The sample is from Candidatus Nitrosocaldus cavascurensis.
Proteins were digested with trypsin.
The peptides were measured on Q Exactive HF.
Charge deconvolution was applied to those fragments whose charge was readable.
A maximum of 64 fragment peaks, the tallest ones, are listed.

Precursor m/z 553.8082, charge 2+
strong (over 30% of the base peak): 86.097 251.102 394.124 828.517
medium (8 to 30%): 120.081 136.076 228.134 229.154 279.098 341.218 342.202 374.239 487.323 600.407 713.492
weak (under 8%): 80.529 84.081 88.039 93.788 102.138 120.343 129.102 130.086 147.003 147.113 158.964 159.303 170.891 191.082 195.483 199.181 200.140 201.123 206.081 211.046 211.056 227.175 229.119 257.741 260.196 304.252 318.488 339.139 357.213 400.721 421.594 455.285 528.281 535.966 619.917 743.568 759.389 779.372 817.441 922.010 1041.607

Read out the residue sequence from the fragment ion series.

For precursor m/z 553.8082 and charge 2+: neutral mass 1105.602 Da.

y series, read from the C-terminus, beginning at water plus a proton (19.018):
y1 147.113: +128.095 = K
y2 260.196: +113.083 = L/I
y3 374.239: +114.043 = N
y4 487.323: +113.084 = L/I
y5 600.407: +113.084 = L/I
y6 713.492: +113.085 = L/I
y7 828.517: +115.025 = D
Step from the last y ion to MH+: 278.09 = a gap that may be D + Y, or F + M, or M + M(+15.99) (this step gives no order)

Reading from the N-terminal end, the b series starts at a proton (1.007):
b2 279.098: +278.091 = a gap that may be D + Y, or F + M, or M + M(+15.99) (this step gives no order)
b3 394.124: +115.026 = D

Partial sequence: {278.091}DLLLNLK. L is written for L/I.

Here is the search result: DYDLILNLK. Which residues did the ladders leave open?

DY accounts for the 278.091 gap (calc. 278.090).
Total: 1105.602 Da calculated, 1105.602 Da from the precursor.

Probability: 99%
Fragment assignments:
- 84.081: K-NH3 immonium
- 86.097: L/I immonium
- 88.039: a1
- 129.102: y1-H2O
- 130.086: y1-NH3
- 136.076: Y immonium
- 147.113: y1
- 199.181: internal-LI-CO
- 200.140: internal-LN-CO
- 201.123: internal-DL-CO
- 227.175: internal-LI
- 228.134: internal-LN
- 229.119: internal-DL
- 251.102: a2
- 260.196: y2
- 279.098: b2
- 341.218: internal-ILN
- 342.202: internal-DLI
- 357.213: y3-NH3
- 374.239: y3
- 394.124: b3
- 455.285: internal-DLIL
- 487.323: y4
- 600.407: y5
- 713.492: y6
- 828.517: y7